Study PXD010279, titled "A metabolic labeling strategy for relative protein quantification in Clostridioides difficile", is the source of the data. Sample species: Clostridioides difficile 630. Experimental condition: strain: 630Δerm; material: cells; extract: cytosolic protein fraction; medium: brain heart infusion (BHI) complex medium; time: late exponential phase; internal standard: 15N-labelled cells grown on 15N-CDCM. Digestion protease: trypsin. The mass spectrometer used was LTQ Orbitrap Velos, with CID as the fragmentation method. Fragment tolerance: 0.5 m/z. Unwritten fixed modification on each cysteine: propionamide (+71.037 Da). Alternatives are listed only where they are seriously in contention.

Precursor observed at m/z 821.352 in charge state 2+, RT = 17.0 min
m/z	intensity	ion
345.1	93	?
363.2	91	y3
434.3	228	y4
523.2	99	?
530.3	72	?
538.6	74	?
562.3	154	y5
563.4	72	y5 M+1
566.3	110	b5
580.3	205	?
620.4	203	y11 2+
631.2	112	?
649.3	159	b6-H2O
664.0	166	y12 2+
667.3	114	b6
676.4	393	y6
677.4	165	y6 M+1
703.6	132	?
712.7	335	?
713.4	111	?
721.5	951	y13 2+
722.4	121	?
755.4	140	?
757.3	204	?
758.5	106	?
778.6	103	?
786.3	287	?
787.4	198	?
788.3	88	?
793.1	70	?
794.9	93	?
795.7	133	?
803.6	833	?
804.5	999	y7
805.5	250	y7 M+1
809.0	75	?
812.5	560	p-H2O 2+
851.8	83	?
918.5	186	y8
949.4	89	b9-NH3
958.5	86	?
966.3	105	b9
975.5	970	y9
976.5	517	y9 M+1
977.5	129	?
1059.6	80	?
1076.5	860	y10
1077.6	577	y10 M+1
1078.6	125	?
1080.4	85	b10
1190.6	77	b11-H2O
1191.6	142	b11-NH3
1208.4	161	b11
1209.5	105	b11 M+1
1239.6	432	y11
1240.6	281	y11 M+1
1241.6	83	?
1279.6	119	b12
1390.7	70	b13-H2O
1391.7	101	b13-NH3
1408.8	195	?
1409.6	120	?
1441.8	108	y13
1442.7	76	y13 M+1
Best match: AEN[+0.9840]SYTGNQNQAESK, 95%
Calculated monoisotopic mass: 1640.6914 Da | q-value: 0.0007 | From protein: Class III stress response-related ATPase, AAA+ superfamily (clpC, Q18CA9) | Organism: Clostridioides difficile | Precursor neutral mass: 1640.689 Da